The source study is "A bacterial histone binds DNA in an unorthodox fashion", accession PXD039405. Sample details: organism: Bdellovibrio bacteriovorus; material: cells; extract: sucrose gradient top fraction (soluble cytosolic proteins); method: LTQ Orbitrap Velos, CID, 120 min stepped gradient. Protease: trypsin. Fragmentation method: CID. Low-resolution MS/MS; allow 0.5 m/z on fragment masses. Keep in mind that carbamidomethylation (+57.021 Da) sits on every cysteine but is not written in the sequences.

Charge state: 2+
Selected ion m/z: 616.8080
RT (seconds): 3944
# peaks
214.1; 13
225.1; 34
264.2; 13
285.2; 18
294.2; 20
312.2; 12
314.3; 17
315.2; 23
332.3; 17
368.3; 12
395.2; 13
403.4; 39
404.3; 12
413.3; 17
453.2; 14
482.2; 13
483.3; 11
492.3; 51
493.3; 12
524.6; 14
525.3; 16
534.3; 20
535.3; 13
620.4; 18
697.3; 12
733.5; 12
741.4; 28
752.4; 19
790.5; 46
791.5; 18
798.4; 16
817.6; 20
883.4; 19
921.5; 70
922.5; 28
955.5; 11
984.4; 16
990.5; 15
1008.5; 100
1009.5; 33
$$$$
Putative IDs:
#1 SHSMGIGAPFTK (prob. 0.99)
Modified residues: none
Formula: C54H85N15O16S
Calculated monoisotopic mass: 1231.6019 Da
Share of listed intensity explained: 58%
Cleavages seen: 7 of 11
From protein: Histidine ammonia-lyase (B9G79_05545, A0A1Z3N6K1)
Location: 81-92
Labelled peaks: 225.1 b2 | 294.2 b3-H2O | 312.2 b3 | 395.2 y3 | 482.2 b5-H2O | 492.3 y4 | 493.3 y4 isotope | 620.4 y6 | 733.5 y7 | 741.4 b8 | 790.5 y8 | 791.5 y8 isotope | 921.5 y9 | 922.5 y9 isotope | 990.5 y10-H2O | 1008.5 y10 | 1009.5 y10 isotope